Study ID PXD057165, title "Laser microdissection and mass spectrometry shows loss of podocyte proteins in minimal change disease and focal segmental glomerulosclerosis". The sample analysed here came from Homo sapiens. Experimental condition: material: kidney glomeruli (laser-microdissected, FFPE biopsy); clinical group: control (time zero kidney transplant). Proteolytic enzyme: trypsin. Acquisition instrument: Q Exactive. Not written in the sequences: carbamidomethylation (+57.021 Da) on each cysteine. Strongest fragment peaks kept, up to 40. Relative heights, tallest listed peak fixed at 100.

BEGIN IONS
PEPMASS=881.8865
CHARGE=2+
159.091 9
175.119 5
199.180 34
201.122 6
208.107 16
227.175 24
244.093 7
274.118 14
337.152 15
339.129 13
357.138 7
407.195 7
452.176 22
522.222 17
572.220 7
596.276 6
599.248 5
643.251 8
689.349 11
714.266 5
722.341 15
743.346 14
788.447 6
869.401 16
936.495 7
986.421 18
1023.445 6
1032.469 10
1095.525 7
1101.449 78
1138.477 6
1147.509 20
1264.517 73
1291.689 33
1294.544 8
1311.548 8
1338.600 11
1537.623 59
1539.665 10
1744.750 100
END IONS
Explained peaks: 407.20: y3 +MEK, 522.22: y4 +D, 722.34: y6 +TV, 869.40: y7 +F, 1032.47: y8 +Y, 1147.51: y9 +D, 1294.54: y10 +F, 1537.62: y12 +QD, 208.11: b2-H2O, 337.15: b3-NH3, 452.18: b4-NH3, 599.25: b5-NH3, 714.27: b6-NH3
Possible sequences:
1) QPQDFDYFTVDMEK | firm, 99%
Mods: none | Elemental formula: C79H111N17O27S | Calculated mass: 1761.7556 Da | Precursor error: +1.6 ppm | Intensity explained: 29% | Bonds covered: 8 of 13 | Protein: Membrane-associated guanylate kinase, WW and PDZ domain-containing protein 2 (MAGI2, Q86UL8) | Residues: 1139-1152 | Organism: Homo sapiens | Order not fixed by the main ion series: Q1-P2, Q3-D4, T9-V10, M12-K14